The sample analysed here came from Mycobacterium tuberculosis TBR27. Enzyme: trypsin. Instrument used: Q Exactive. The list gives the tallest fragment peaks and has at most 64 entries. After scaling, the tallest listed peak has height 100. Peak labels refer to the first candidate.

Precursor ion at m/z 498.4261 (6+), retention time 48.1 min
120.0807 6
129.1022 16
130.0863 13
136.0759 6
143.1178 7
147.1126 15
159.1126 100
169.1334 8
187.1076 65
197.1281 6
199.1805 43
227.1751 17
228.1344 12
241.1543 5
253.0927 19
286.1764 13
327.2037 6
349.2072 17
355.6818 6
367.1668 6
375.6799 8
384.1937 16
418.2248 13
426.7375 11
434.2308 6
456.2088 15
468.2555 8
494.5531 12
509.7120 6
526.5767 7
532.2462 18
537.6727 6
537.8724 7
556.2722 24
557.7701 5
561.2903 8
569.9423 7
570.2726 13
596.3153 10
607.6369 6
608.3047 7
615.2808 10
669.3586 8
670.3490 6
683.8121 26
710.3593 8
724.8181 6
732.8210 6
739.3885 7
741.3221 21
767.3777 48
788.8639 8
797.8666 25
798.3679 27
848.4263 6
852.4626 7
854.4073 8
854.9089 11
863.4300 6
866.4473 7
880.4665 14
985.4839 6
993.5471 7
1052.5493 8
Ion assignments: 147.11 (y1); 349.21 (y3); 561.29 (y5); 848.43 (y7); 985.48 (y8); 557.77 (y9++); 615.28 (y10++); 683.81 (y11++); 456.21 (y11+++); 741.32 (y12++); 494.55 (y12+++); 797.87 (y13++); 532.25 (y13+++); 854.41 (y14++); 569.94 (y14+++); 607.64 (y15+++); 187.11 (b2); 286.18 (b3); 1052.55 (b10); 129.10 (y1-H2O); 130.09 (y1-NH3); 788.86 (y13-H2O++); 159.11 (a2); 169.13 (int VP-CO); 197.13 (int VP); 199.18 (int LL-CO); 227.18 (int LL); 253.09 (int DH); 468.26 (int PVRD); 596.32 (int PVRDQ); 710.36 (int PVRDQN); 570.27 (y14+++ M+1); 798.37 (y13++ M+1); 854.91 (y14++ M+1)
Candidate: SVVPVRDQNGLLILDHDEHMRPDTTK
Reliability: firm, 99%
PTMs: none | Theoretical neutral mass: 2984.5138 Da | Intensity explained: 68% | Protein match: Putative acyltransferase Rv0859 (fadA, O53871) | Position in protein: 190-215 | Organism: Mycobacterium tuberculosis | Measured neutral mass: 2984.513 Da